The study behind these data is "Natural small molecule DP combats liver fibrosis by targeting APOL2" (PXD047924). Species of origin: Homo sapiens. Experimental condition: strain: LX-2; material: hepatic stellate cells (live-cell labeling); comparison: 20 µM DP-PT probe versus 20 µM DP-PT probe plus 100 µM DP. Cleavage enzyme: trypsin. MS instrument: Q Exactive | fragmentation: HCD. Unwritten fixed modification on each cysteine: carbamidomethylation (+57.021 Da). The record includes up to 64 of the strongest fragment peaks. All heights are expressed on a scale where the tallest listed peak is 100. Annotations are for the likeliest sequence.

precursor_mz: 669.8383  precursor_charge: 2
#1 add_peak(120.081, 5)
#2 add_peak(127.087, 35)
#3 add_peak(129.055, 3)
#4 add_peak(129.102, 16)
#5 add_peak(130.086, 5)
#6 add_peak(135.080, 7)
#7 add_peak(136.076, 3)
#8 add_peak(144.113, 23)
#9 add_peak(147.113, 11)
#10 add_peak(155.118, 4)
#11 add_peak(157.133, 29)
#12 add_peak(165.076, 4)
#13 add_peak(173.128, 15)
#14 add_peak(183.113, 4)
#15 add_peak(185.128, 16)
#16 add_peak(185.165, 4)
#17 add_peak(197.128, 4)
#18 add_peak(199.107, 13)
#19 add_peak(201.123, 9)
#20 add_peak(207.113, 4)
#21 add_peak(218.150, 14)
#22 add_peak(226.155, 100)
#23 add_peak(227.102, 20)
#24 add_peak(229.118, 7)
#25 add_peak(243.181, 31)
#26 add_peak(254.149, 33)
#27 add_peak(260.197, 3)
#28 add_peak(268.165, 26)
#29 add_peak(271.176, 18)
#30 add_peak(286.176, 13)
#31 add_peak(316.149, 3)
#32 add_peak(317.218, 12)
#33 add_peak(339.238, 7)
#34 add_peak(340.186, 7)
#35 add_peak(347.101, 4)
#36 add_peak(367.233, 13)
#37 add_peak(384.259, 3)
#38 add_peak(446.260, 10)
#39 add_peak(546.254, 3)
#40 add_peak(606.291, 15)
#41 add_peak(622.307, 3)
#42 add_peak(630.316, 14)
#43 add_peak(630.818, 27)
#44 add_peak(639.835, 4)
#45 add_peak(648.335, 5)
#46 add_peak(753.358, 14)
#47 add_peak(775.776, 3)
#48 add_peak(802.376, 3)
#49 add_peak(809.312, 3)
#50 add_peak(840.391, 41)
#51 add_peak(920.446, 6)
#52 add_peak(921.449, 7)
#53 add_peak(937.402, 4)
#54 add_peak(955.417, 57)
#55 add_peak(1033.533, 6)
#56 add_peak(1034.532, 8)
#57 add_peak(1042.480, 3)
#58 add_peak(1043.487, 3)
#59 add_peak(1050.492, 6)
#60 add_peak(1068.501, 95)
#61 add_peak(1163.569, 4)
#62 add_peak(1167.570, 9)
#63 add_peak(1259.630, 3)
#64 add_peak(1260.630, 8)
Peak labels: 147.113 y1 +K, 260.197 y2 +L, 317.218 y3 +G, 446.260 y4 +E, 606.291 y5 +C, 753.358 y6 +F, 840.391 y7 +S, 955.417 y8 +D, 1068.501 y9 +L, 1167.570 y10 +V, 271.176 b2 +K(+43.01)V, 384.259 b3 +L, 129.102 y1-H2O, 130.086 y1-NH3, 937.402 y8-H2O, 1050.492 y9-H2O, 254.149 b2-NH3, 367.233 b3-NH3, 144.113 a1, 243.181 a2, 201.123 LD-CO internal, 229.118 LD internal, 316.149 LDS internal, 347.101 CEG internal, 120.081 immonium F
Proposed sequence: K(+43.01)VLDSFCEGLK (highly likely, 90%)
Formula: C58H95N15O19S
Mass error: -2.2 ppm
Intensity explained: 50%
Cleavages seen: 10 of 10
Residues whose order the peaks leave open: none